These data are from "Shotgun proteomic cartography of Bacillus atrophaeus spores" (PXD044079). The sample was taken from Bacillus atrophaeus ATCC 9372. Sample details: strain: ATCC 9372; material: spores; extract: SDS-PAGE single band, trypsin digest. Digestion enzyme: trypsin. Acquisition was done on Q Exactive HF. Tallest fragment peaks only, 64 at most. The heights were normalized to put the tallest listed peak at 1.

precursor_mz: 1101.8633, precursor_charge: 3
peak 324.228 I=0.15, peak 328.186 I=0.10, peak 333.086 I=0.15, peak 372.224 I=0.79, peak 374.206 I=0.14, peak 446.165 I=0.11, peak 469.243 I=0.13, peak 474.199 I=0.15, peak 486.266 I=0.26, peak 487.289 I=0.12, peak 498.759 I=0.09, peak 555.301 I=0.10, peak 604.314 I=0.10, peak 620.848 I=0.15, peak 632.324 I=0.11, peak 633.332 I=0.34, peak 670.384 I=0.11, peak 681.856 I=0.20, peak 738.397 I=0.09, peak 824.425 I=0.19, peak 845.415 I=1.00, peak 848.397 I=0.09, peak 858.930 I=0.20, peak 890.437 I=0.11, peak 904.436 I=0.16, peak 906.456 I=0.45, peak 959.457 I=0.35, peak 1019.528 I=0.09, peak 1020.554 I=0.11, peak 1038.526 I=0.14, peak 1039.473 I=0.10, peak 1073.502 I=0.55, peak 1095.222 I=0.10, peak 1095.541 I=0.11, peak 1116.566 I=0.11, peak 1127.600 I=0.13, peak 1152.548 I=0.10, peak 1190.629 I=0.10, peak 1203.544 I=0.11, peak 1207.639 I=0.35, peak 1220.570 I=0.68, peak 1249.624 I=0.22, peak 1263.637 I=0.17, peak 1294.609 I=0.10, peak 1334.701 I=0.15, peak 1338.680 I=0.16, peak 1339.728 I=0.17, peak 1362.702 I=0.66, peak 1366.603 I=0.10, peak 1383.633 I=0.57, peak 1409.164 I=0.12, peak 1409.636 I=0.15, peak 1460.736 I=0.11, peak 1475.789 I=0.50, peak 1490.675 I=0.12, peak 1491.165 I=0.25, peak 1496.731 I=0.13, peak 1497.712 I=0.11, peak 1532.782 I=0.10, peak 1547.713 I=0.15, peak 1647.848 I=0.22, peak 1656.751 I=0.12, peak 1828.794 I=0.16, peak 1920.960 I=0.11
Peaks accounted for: y3 = 372.224, y4 = 486.266, y5 = 633.332, y7 = 845.415, y8 = 959.457, y9 = 1073.502, y10 = 1220.570, y11 = 1383.633, y12 = 1496.731, y13 = 1656.751, y15 = 1828.794, y24^2 = 1409.164, y25^2 = 1490.675, b3 = 324.228, b4 = 487.289, b10 = 1116.566, b11 = 1263.637, b11^2 = 632.324, b12 = 1362.702, b12^2 = 681.856, b13 = 1475.789, b13^2 = 738.397, b15 = 1647.848, b15^2 = 824.425, b16^2 = 904.436, b17 = 1920.960, y4-NH3 = 469.243, y10-NH3 = 1203.544, y11-NH3 = 1366.603, a12 = 1334.701, int. GDC[+57.0215] = 333.086, int. PIY = 374.206, int. NPDF = 474.199, y25^2 13C = 1491.165
Candidate: LPIYTEAGRDFVIGDC[+57.0215]LYFNNPDFNPQK - 0.99
Modified residues: carbamidomethylation on C16
Elemental formula: C151H219N37O45S
Intensity explained: 68%
Backbone bonds with an ion: 16 of 27
Measured neutral mass: 3302.568 Da